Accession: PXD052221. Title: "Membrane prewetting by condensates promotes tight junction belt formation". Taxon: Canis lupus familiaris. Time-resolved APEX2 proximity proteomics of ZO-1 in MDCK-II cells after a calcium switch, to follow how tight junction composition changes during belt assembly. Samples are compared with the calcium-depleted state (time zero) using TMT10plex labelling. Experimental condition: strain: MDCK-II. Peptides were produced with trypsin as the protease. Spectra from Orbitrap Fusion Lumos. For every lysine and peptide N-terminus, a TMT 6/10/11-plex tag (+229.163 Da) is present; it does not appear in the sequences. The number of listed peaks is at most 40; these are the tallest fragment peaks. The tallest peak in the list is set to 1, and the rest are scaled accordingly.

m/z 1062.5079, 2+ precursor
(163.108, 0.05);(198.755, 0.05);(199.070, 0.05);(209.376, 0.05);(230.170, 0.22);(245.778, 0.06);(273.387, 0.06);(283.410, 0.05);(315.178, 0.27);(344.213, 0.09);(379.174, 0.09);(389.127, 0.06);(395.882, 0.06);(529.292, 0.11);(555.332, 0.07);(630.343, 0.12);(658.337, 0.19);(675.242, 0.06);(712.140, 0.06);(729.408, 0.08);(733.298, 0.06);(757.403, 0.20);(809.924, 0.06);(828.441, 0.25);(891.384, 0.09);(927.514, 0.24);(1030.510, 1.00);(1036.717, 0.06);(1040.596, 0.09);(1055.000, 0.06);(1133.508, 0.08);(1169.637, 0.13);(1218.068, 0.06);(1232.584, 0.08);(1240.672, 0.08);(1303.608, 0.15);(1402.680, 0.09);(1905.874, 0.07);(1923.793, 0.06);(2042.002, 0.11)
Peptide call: NGQEVAVLEASSSEDM(ox)GR
Confidence: high
Could also be: n/a
PTMs: oxidation on M16 | Calculated mass: 2123.0004 Da | Intensity explained: 74% | Cleavages seen: 10 of 17 | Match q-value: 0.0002 | Precursor neutral mass: 2123.001 Da
Peaks accounted for: y3 = 379.174 | b1 = 344.213 | b3 = 529.292 | b4 = 658.337 | b5 = 757.403 | b6 = 828.441 | b7 = 927.514 | b8 = 1040.596 | b9 = 1169.637 | b10 = 1240.672 | y3-64 = 315.178 | y9-64 = 891.384 | y11-64 = 1133.508 | y13-64 = 1303.608 | y14-64 = 1402.680 | a4 = 630.343 | a5 = 729.408 | precursor-64^2 = 1030.510 | whole tag = 230.170